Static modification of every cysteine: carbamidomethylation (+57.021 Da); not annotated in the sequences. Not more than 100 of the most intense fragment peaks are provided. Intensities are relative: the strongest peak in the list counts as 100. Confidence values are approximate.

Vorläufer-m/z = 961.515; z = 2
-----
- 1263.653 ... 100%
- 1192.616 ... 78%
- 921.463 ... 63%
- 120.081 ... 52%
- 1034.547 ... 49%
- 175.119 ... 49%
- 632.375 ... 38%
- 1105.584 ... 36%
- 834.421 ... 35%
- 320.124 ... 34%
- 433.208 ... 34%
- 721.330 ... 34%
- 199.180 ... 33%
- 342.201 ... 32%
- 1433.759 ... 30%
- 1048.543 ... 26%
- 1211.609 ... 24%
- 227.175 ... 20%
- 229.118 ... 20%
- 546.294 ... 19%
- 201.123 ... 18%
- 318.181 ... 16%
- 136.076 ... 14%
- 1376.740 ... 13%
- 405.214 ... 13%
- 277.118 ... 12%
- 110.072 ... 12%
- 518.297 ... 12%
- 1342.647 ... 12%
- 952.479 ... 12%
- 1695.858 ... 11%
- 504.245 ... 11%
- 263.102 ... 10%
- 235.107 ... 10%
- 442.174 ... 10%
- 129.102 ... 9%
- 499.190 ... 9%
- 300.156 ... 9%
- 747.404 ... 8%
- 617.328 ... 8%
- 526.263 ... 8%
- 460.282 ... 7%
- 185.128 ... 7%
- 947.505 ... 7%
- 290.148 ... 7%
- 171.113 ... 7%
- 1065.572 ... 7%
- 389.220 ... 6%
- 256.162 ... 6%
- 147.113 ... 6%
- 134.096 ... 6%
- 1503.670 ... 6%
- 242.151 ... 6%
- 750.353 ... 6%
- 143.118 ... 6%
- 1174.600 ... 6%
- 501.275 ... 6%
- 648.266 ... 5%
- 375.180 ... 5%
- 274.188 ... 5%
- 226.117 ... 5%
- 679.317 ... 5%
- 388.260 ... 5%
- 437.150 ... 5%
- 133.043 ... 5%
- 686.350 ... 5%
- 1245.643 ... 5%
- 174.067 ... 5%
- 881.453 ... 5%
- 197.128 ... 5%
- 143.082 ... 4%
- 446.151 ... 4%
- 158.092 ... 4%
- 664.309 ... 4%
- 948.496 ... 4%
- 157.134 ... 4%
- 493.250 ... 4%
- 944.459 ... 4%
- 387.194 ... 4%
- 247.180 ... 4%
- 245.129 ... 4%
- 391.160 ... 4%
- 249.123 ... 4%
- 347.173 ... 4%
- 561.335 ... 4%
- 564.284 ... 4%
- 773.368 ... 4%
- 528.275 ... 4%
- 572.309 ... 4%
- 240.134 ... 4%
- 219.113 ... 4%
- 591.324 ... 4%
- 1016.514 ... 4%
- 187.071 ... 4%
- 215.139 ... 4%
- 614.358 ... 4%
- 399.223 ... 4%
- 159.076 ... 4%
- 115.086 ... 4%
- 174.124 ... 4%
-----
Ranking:
1. LIDFGIASAISSDATSVVR (0.99)
Modifications: none; Molecular formula: C84H140N22O29; Explained intensity: 68%; Cleavages seen: 16 of 18; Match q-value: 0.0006; Observed mass: 1921.015 Da
Assigned peaks: 120.08: F immonium, 143.12: int GI-CO, 157.13: int IA-CO, 158.09: y1-NH3, 159.08: int AS, 171.11: int GI, 175.12: y1, 185.13: int IA, 187.07: int DA, 199.18: a2, 201.12: int IS, 227.18: b2, 229.12: int ID, 235.11: int DF-CO, 242.15: int GIA, 263.10: int DF, 274.19: y2, 318.18: int FGI, 320.12: int DFG, 342.20: b3, 389.22: int FGIA, 433.21: int IDFG, 460.28: y4, 518.30: a5, 528.28: b5-H2O, 546.29: b5, 561.34: y5, 614.36: y6-H2O, 632.38: y6, 747.40: y7, 834.42: y8, 921.46: y9, 1034.55: y10, 1105.58: y11, 1174.60: y12-H2O, 1192.62: y12, 1245.64: y13-H2O, 1263.65: y13, 1376.74: y14, 1433.76: y15, 1695.86: y17

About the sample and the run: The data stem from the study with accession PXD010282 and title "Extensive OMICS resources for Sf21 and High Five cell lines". Species in the dataset: Spodoptera frugiperda and Trichoplusia ni. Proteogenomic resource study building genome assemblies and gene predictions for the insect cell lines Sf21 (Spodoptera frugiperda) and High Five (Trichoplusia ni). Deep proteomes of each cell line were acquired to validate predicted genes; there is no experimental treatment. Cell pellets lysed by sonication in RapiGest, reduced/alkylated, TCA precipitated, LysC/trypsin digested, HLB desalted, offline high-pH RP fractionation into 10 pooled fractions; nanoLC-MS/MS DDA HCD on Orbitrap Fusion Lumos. The sample: strain: Sf21; material: cells; extract: tryptic peptides, high pH reversed-phase prefractionated; method: MaxQuant Andromeda peak list, HCD FTMS. The digesting enzyme was trypsin. These are deconvoluted peaks, so an ion of higher charge, the precursor included, can appear at its 1+ m/z.